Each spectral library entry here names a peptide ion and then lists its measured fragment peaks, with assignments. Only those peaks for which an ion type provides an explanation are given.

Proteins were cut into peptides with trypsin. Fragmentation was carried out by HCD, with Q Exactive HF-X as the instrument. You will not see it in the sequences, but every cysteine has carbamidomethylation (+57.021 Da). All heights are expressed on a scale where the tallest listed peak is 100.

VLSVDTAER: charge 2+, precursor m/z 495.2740
175.122;9(y1)  185.168;72(a2)  201.126;5(int(LS))
213.163;26(b2)  282.185;9(b3-H2O)  300.197;5(b3)
476.253;20(y4)  591.282;27(y5)  690.351;14(y6)
759.368;3(y7-H2O)  777.385;100(y7)  890.473;12(y8)
Reliability: 99%

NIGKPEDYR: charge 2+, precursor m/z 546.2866
102.057;12(Imm-E)  136.078;22(Imm-Y)  175.121;12(y1)
186.127;41(int(GK))  200.142;87(a2)  228.138;26(b2)
285.160;6(b3)  338.187;100(y2)  342.133;6(int(PED))
679.314;90(y5)  754.379;7(b7)  864.434;64(y7)
Reliability: 99%

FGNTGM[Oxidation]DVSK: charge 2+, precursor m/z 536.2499
120.083;100(Imm-F)  129.104;34(y1-H2O)  147.114;16(y1)
177.105;14(a2)  205.100;21(b2)  234.148;9(y2)
652.306;24(y6)  753.354;10(y7)  867.404;11(y8)
924.418;16(y9)
Reliability: 99%